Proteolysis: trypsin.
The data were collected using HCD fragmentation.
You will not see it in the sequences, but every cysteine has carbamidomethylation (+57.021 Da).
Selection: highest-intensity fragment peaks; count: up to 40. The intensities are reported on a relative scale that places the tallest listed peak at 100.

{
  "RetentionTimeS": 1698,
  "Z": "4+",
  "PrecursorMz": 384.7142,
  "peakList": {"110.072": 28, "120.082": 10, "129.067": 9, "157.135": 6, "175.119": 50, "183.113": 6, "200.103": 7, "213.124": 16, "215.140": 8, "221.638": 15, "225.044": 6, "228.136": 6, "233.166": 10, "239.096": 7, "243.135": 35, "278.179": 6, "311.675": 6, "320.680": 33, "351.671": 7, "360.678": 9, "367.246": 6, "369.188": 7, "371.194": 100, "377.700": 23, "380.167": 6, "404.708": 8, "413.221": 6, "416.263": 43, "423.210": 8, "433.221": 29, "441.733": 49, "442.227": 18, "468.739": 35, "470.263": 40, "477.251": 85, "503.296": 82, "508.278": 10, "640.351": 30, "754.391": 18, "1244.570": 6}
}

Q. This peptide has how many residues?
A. Number of residues: 15.

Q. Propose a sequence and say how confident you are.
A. LEQVIAGANHSGAIR (confident)

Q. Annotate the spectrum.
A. 110.072 [imm(H)] | 129.067 [internal AG] | 175.119 [y1] | 200.103 [internal AGA] | 215.140 [a2] | 228.136 [internal QV] | 243.135 [b2] | 311.675 [y6-H2O^2+] | 320.680 [y6^2+] | 369.188 [y7-NH3^2+] | 371.194 [b3] | 377.700 [y7^2+] | 380.167 [internal GANH] | 404.708 [y8-NH3^2+] | 413.221 [y8^2+] | 416.263 [y4] | 433.221 [y9-NH3^2+] | 441.733 [y9^2+] | 468.739 [y10-NH3^2+] | 470.263 [b4] | 477.251 [y10^2+] | 503.296 [y5] | 508.278 [b10-H2O^2+] | 640.351 [y6] | 754.391 [y7]

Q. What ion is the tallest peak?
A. The identity of the m/z 371.194 peak is b3: the first 3 residues (LEQ), charge 1+.